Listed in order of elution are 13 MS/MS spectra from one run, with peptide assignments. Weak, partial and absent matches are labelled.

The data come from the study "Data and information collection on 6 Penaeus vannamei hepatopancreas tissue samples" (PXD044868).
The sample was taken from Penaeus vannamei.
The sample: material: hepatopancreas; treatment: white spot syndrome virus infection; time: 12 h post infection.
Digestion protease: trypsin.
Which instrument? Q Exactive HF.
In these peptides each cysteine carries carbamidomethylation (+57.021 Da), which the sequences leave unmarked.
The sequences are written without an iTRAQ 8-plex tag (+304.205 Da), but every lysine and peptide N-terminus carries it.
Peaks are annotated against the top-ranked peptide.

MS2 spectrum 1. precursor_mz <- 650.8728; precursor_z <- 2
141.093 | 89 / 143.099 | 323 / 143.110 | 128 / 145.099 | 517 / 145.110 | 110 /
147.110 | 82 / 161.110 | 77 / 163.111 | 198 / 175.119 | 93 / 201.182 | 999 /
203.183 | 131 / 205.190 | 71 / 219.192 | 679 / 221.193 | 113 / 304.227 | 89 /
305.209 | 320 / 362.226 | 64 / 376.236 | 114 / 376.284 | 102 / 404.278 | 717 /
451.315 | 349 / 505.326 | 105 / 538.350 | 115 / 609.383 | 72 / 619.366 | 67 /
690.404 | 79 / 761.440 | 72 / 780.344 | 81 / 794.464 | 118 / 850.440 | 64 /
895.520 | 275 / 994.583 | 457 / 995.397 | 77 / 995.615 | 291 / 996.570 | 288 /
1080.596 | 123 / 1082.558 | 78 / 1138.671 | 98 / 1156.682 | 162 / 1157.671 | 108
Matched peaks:
mz,ion
451.315,y1 +K
850.440,b6
Match: ACSAGVK
Confidence: 60%

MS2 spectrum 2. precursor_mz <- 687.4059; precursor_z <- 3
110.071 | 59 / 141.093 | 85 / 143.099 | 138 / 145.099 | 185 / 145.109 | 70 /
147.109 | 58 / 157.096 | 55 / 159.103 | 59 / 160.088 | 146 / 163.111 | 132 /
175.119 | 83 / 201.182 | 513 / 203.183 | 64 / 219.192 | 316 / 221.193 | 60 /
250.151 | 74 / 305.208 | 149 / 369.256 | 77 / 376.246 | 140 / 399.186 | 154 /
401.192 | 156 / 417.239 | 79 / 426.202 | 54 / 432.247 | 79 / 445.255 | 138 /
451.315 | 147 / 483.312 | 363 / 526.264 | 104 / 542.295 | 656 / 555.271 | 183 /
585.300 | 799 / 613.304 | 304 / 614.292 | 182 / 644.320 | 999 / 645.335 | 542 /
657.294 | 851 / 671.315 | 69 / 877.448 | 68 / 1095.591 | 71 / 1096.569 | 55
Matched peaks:
mz,ion
451.315,y1 +K
1095.591,y7
369.256,b1²⁺ +K
483.312,b3²⁺ +LD
Match: KLDPTSEETK
Confidence: 90%
Calculated mass: 2059.1929 Da
Precursor error: +1.4 ppm
Protein: Elongation factor 1-gamma (C7M84_022687, A0A3R7NDA8)

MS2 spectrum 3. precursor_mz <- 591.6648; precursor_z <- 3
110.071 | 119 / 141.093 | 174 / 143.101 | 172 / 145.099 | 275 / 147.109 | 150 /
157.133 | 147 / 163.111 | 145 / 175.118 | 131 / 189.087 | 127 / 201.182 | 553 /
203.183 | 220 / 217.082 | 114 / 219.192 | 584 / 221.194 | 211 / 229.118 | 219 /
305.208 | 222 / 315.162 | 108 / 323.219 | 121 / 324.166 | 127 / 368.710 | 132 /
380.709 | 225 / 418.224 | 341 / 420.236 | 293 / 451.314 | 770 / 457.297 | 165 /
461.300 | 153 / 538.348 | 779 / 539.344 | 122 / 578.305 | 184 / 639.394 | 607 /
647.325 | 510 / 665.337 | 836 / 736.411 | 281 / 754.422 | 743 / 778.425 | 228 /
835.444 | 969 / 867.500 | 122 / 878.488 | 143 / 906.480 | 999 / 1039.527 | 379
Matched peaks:
mz,ion
451.314,y1 +K
538.348,y2 +S
639.394,y3 +T
754.422,y4 +D
867.500,y5 +I
420.236,b1 +D
578.305,b3 +GT
665.337,b4 +S
778.425,b5 +I
835.444,b6 +G
906.480,b7 +A
736.411,y4-H2O
368.710,y4-H2O²⁺
647.325,b4-H2O
878.488,a7
189.087,int(TS)
217.082,int(DT)
229.118,int(ID)
Match: DGTSIGAIDTSK
Confidence: 99%
Calculated mass: 1771.9777 Da
Precursor error: -2.9 ppm
Protein: Citrate synthase (C7M84_012693, A0A423SYM7)

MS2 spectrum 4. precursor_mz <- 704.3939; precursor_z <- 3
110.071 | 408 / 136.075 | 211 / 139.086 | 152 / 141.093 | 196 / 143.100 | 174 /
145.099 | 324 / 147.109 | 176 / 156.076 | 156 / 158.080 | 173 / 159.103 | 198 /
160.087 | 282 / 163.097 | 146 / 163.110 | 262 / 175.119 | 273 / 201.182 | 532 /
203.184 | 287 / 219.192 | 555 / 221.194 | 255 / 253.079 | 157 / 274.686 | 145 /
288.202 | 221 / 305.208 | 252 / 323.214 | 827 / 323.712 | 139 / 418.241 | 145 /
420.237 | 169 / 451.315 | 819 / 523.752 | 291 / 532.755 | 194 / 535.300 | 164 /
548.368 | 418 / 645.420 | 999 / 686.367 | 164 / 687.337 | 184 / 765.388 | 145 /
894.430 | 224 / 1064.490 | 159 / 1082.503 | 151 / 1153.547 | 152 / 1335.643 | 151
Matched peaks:
mz,ion
451.315,y1 +K
548.368,y2 +P
274.686,y2²⁺
645.420,y3 +P
323.214,y3²⁺
535.300,b2 +TE
765.388,b4 +TE
894.430,b5 +E
1082.503,b7 +TS
1153.547,b8 +A
1064.490,b7-H2O
1335.643,b10-H2O
305.208,intact tag
Match: TETEETSAVTIPPK
Confidence: 99%
Calculated mass: 2110.1619 Da
Precursor error: -1.0 ppm

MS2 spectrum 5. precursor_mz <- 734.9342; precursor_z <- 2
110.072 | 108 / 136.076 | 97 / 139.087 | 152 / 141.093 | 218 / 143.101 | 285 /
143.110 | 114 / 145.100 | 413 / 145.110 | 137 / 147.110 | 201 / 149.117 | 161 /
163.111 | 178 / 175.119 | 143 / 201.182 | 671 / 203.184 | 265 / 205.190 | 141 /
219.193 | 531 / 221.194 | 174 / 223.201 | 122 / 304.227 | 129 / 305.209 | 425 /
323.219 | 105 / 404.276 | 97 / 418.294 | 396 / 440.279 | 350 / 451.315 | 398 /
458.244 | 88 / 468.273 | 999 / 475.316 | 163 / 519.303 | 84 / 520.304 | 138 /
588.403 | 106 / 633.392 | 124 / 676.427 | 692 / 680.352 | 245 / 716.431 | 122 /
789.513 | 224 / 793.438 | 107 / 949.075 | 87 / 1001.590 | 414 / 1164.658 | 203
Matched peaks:
mz,ion
451.315,y1 +K
676.427,y4 +PGA
789.513,y5 +I
1001.590,y7 +PD
468.273,b1 +Y
680.352,b3 +PD
793.438,b4 +I
440.279,a1
136.076,Y immonium
Match: YPDIPGAK
Confidence: 90%
Calculated mass: 1467.8547 Da
Precursor error: -0.6 ppm
Protein: thioredoxin-disulfide reductase (NADPH) (C7M84_005499, A0A3R7N326)

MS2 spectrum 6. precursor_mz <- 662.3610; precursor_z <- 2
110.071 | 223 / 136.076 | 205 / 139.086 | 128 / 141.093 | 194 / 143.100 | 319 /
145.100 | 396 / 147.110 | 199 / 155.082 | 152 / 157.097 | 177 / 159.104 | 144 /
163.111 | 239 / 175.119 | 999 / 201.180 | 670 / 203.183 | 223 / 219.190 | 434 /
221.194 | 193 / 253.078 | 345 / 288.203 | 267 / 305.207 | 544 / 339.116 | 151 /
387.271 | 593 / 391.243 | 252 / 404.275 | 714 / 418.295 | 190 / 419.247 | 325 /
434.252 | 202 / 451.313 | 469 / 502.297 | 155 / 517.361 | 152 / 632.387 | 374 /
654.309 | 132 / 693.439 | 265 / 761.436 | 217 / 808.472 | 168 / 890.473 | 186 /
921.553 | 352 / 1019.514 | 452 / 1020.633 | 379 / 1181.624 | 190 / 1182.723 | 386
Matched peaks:
mz,ion
175.119,y1 +R
288.203,y2 +L
761.436,y7
890.473,y8 +E
434.252,b1 +E
Match: EEFATGPLR
Confidence: 98%
Calculated mass: 1322.7137 Da
Precursor error: -4.7 ppm
Protein: Probable small nuclear ribonucleoprotein Sm D2 (C7M84_005998, A0A423TG80)

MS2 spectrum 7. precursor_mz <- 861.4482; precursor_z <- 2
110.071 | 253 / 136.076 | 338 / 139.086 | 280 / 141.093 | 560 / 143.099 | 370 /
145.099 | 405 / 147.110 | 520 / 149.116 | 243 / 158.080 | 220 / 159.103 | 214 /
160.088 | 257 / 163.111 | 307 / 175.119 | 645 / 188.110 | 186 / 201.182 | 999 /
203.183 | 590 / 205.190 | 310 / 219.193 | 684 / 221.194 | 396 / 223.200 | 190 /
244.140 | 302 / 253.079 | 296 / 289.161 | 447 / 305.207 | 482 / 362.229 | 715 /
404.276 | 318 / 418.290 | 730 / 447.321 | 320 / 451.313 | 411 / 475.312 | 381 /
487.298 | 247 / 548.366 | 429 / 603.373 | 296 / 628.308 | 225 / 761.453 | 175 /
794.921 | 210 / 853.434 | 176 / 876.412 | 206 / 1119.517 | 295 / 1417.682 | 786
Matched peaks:
mz,ion
175.119,y1 +R
289.161,y3 +GG
876.412,y9
1119.517,y11 +GW
362.229,b1 +G
475.312,b2 +L
603.373,b3 +Q
628.308,y6-NH3
447.321,a2
Match: GLQGWSSGNLEGGR
Confidence: 90%
Calculated mass: 1720.8800 Da
Precursor error: +1.1 ppm
Protein: MAM domain-containing protein (C7M84_002001, A0A3R7P9H4)

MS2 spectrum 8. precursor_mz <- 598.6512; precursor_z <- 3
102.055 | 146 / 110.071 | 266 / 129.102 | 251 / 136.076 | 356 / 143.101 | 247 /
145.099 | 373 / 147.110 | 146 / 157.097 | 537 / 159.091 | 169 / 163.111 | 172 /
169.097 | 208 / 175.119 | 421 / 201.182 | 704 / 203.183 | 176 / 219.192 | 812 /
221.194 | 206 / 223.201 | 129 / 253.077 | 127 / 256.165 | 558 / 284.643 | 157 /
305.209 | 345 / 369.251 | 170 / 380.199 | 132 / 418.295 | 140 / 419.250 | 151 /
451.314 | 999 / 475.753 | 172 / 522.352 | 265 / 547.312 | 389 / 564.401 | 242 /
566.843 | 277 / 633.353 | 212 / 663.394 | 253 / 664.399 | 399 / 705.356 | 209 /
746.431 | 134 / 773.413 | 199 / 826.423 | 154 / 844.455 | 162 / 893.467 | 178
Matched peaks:
mz,ion
175.119,y1 +R
773.413,y7
844.455,y8 +A
419.250,b1 +N
547.312,b2 +Q
102.055,E immonium
305.209,intact tag
Match: NQFANAADEAVAIR
Confidence: 90%
Calculated mass: 1792.9375 Da
Precursor error: -3.2 ppm

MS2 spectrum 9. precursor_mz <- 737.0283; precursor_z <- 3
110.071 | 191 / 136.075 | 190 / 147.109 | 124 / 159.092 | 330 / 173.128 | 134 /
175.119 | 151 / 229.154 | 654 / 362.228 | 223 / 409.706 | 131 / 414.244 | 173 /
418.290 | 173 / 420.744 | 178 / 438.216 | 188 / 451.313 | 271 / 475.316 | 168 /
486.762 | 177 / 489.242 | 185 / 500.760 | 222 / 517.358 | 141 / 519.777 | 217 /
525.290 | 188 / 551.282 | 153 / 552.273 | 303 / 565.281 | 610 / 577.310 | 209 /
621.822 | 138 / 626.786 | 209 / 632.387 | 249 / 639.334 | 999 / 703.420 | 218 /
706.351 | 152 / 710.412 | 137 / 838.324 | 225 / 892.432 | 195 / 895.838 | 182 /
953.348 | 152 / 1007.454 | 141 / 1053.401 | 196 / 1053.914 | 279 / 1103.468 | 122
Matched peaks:
mz,ion
175.119,y1 +R
414.244,y4 +PAA
577.310,y5 +Y
706.351,y6 +E
892.432,y7 +W
1007.454,y8 +D
409.706,b4²⁺
438.216,b5²⁺ +G
552.273,b7²⁺ +LD
110.071,H immonium
136.075,Y immonium
159.092,W immonium
Match: HNFDGLDVDWEYPAAR
Confidence: 99%
Calculated mass: 2208.0543 Da
Precursor error: +4.0 ppm

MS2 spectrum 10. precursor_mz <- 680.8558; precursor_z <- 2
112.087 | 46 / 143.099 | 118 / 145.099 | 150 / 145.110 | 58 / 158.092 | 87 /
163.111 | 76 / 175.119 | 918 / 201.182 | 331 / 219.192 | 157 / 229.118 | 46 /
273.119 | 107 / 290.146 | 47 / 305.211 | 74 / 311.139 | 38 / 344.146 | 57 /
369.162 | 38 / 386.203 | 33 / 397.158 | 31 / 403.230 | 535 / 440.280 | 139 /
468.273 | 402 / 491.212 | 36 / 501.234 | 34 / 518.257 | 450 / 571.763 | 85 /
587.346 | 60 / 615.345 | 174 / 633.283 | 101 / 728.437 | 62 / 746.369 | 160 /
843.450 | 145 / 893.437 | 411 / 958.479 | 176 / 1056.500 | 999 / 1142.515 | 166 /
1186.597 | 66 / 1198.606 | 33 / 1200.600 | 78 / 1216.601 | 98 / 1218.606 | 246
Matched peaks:
mz,ion
175.119,y1 +R
290.146,y2 +D
403.230,y3 +L
518.257,y4 +D
633.283,y5 +D
746.369,y6 +L
893.437,y7 +F
468.273,b1 +Y
615.345,b2 +F
843.450,b4 +LD
958.479,b5 +D
1186.597,b7 +LD
158.092,y1-NH3
273.119,y2-NH3
386.203,y3-NH3
501.234,y4-NH3
440.280,a1
587.346,a2
229.118,int(LD)
344.146,int(LDD)
491.212,int(FLDD)
112.087,R-NH3 immonium
305.211,intact tag
Match: YFLDDLDR
Confidence: 99%
Calculated mass: 1359.6977 Da
Precursor error: -0.5 ppm

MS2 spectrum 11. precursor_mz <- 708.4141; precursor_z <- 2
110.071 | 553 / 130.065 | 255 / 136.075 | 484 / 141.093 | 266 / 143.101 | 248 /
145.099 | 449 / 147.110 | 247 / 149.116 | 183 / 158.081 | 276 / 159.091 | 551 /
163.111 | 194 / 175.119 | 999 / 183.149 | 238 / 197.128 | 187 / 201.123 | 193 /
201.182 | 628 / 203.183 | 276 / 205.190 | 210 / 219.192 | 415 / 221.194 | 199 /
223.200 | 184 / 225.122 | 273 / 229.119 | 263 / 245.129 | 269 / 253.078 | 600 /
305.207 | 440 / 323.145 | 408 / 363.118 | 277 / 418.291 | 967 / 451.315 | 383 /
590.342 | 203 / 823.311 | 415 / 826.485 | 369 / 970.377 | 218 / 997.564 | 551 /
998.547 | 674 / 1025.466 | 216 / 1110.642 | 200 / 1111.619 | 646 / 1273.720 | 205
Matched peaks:
mz,ion
175.119,y1 +R
826.485,y6
998.547,y8 +GD
418.291,b1 +I
590.342,b3 +GD
136.075,Y immonium
Match: IGDVYLLYR
Confidence: 90%
Calculated mass: 1414.8127 Da
Precursor error: +0.7 ppm
Protein: Innexin (inx, A0A3R7Q1H9)

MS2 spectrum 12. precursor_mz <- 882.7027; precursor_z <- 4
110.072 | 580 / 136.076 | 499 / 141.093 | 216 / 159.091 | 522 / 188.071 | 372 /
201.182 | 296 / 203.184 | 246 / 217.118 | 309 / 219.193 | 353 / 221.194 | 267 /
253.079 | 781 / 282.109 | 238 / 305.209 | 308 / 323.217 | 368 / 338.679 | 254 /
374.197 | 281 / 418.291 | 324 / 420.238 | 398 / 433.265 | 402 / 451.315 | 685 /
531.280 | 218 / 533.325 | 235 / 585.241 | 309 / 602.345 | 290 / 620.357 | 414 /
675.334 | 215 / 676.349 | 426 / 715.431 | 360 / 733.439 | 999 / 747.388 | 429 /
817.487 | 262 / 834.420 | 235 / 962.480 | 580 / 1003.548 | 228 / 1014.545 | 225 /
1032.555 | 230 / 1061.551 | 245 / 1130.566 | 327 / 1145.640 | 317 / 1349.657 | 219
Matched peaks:
mz,ion
451.315,y1 +K
817.487,y5
1003.548,y7 +AD
1349.657,y9 +CW
675.334,y9²⁺
420.238,b1 +D
533.325,b2 +I
620.357,b3 +S
733.439,b4 +L
602.345,b3-H2O
715.431,b4-H2O
1014.545,b7-NH3
110.072,H immonium
136.076,Y immonium
159.091,W immonium
Match: DISLPNSLVVDYDTQTLCWADAGTHK
Confidence: 90%
Calculated mass: 3526.7864 Da
Precursor error: -1.3 ppm
Protein: Nidogen-2 (C7M84_021317, A0A423S9W3)

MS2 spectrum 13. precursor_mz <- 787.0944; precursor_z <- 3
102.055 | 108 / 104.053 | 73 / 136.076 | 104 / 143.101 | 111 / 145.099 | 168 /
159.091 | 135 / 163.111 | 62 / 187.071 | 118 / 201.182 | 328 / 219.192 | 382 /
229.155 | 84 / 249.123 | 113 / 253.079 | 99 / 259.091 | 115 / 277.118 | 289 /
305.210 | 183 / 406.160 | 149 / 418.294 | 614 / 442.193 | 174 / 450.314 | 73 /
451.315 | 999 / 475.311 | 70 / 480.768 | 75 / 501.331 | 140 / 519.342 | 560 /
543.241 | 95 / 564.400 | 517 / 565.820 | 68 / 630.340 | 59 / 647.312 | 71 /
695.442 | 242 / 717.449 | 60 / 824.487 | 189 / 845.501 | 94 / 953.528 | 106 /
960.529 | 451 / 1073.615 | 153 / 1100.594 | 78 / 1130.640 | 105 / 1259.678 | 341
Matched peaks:
mz,ion
451.315,y1 +K
564.400,y2 +I
695.442,y3 +M
824.487,y4 +E
953.528,y5 +E
1100.594,y6 +F
418.294,b1 +I
519.342,b2 +T
717.449,b4 +PT
845.501,b5 +Q
960.529,b6 +D
1073.615,b7 +L
1130.640,b8 +G
1259.678,b9 +E
501.331,b2-H2O
187.071,int(GE)
249.123,int(EF-CO)
259.091,int(EE)
277.118,int(EF)
406.160,int(EFE)
442.193,int(PTQD)
102.055,E immonium
104.053,M immonium
305.210,intact tag
Match: ITPTQDLGEFEEMIK
Confidence: 99%
Calculated mass: 2358.2602 Da
Precursor error: +0.5 ppm